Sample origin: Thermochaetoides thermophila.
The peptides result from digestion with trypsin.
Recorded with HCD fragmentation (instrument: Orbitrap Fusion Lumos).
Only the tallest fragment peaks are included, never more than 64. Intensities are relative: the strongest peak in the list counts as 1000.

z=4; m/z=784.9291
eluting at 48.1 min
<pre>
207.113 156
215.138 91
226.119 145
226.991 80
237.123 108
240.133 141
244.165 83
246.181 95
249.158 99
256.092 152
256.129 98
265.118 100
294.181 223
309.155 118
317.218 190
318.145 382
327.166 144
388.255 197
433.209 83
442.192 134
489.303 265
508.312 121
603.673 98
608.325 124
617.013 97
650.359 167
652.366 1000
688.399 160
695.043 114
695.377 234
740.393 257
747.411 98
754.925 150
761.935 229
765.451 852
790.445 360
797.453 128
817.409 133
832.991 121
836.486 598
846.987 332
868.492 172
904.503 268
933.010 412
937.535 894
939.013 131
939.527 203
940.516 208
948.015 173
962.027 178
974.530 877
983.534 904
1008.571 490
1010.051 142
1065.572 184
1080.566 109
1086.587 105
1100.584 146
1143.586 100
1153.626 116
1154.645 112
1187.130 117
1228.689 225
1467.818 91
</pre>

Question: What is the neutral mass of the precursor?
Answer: A neutral mass of 3135.687 Da follows from (m/z − 1.00728) × 4.

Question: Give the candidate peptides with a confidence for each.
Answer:
  APASADKVKPPVTLFGLDGTYATALYTAAVK (0.99)

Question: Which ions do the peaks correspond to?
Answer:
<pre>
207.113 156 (none)
215.138 91 (int TL)
226.119 145 (none)
226.991 80 (none)
237.123 108 (int TY-CO)
240.133 141 (b3)
244.165 83 (none)
246.181 95 (y2)
249.158 99 (none)
256.092 152 (none)
256.129 98 (int PAS)
265.118 100 (int TY)
294.181 223 (int PPV)
309.155 118 (b4-H2O)
317.218 190 (y3)
318.145 382 (none)
327.166 144 (b4)
388.255 197 (y4)
433.209 83 (int FGLD)
442.192 134 (int PASAD)
489.303 265 (y5)
508.312 121 (int PPVTL)
603.673 98 (none)
608.325 124 (none)
617.013 97 (none)
650.359 167 (none)
652.366 1000 (y6)
688.399 160 (b14++)
695.043 114 (none)
695.377 234 (none)
740.393 257 (b8)
747.411 98 (none)
754.925 150 (none)
761.935 229 (b15++)
765.451 852 (y7)
790.445 360 (b16++)
797.453 128 (none)
817.409 133 (none)
832.991 121 (none)
836.486 598 (y8)
846.987 332 (b17++)
868.492 172 (b9)
904.503 268 (b18++)
933.010 412 (b19++)
937.535 894 (y9)
939.013 131 (none)
939.527 203 (none)
940.516 208 (none)
948.015 173 (none)
962.027 178 (none)
974.530 877 (b20-H2O++)
983.534 904 (b20++)
1008.571 490 (y10)
1010.051 142 (none)
1065.572 184 (none)
1080.566 109 (none)
1086.587 105 (y21++)
1100.584 146 (b22++)
1143.586 100 (none)
1153.626 116 (y11-H2O)
1154.645 112 (none)
1187.130 117 (none)
1228.689 225 (none)
1467.818 91 (none)
</pre>

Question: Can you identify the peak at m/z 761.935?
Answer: The peak at m/z 761.935 is assigned to b15++, which represents the first 15 residues (APASADKVKPPVTLF), charge 2+.